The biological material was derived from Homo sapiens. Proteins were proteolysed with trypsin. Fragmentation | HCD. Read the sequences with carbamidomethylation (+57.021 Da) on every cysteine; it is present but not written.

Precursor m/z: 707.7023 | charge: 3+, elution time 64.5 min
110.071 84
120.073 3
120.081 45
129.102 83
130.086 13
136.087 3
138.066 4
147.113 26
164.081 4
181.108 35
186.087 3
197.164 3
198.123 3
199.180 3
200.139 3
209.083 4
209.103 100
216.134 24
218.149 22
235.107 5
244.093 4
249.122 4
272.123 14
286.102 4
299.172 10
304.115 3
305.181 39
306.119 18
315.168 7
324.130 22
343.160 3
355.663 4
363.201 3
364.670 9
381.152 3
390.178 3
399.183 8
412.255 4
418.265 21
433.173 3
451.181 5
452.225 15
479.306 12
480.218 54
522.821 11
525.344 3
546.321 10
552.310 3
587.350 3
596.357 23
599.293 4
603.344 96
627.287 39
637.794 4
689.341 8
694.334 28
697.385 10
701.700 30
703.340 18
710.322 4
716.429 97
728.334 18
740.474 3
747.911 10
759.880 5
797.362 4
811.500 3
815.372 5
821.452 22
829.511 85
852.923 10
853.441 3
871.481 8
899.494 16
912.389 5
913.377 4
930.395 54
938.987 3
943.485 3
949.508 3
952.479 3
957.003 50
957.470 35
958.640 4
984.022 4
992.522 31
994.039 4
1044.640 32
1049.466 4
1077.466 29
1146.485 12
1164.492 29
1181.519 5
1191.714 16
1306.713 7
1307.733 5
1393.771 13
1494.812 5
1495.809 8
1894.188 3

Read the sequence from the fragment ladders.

Precursor m/z = 707.7023, charge = 3+, neutral mass = 2120.085 Da.

y ladder (C-terminus first), start = water + proton (19.018):
y1 147.113: +128.095 = K
y2 218.149: +71.036 = A
y3 305.181: +87.032 = S
y4 418.265: +113.084 = L/I
y5 546.321: +128.056 = Q
y6 603.344: +57.023 = G
y7 716.429: +113.085 = L/I
y8 829.511: +113.082 = L/I
y10 1044.640: +215.129 = maybe K + S; order not shown
y11 1191.714: +147.074 = F
y13 1393.771: +202.057 = maybe D + S; order not shown
y14 1494.812: +101.041 = T
From the end of the y ladder to the whole peptide (MH+): 626.28 = an open gap

The b ladder begins at 1.007 (a proton) and is read from the N-terminus:
b2 209.103: +208.096 = maybe A + H; order not shown
b3 324.130: +115.027 = D
b4 381.152: +57.022 = G
b5 480.218: +99.066 = V
b6 627.287: +147.069 = F
b7 728.334: +101.047 = T
b8 815.372: +87.038 = S
b9 930.395: +115.023 = D
b10 1077.466: +147.071 = F
b11 1164.492: +87.026 = S

Joining the ladders at b 1164.492 and y 829.511: 128.10 = K

Sequence with mass gaps: <208.096>DGVFTSDFSKLLGQLSAK. L stands for leucine or isoleucine, which have the same mass.

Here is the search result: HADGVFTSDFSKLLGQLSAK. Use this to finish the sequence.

Gap 208.096 -> HA (208.096)
Peptide mass: 2120.090 Da (calculated).

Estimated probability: 0.99
Labelled peaks: 110.071 is immonium H, 120.081 is immonium F, 129.102 is y1-H2O, 130.086 is y1-NH3, 147.113 is y1, 181.108 is a2, 186.087 is GQ internal, 198.123 is SK-H2O internal, 200.139 is y2-H2O, 209.103 is b2, 216.134 is SK internal, 218.149 is y2, 235.107 is FS internal, 244.093 is ADG internal, 249.122 is FT internal, 272.123 is DGV internal, 286.102 is TSD-H2O internal, 299.172 is LGQ internal, 304.115 is TSD internal, 305.181 is y3, 306.119 is b3-H2O, 324.130 is b3, 343.160 is ADGV internal, 355.663 is b7-H2O++, 363.201 is FSK internal, 364.670 is b7++, 381.152 is b4, 399.183 is b8-H2O++, 412.255 is LLGQ internal, 418.265 is y4, 451.181 is FTSD internal, 452.225 is a5, 479.306 is y9++, 480.218 is b5, 522.821 is y10++, 546.321 is y5, 587.350 is y11-H2O++, 596.357 is y11++, 599.293 is a6, 603.344 is y6, 627.287 is b6, 637.794 is b12-H2O++, 694.334 is b13-H2O++, 697.385 is y13++, 701.700 is precursor-H2O+++, 703.340 is b13++, 710.322 is b7-H2O, 716.429 is y7, 728.334 is b7, 747.911 is y14++, 759.880 is b14++, 797.362 is b8-H2O, 811.500 is y8-H2O, 815.372 is b8, 821.452 is y15++, 829.511 is y8, 899.494 is y17++, 912.389 is b9-H2O, 930.395 is b9, 952.479 is b18++, 957.003 is y18++, 992.522 is y19++, 1044.640 is y10, 1049.466 is a10, 1077.466 is b10, 1146.485 is b11-H2O, 1164.492 is b11, 1191.714 is y11, 1393.771 is y13, 1494.812 is y14, 1495.809 is y14 M+1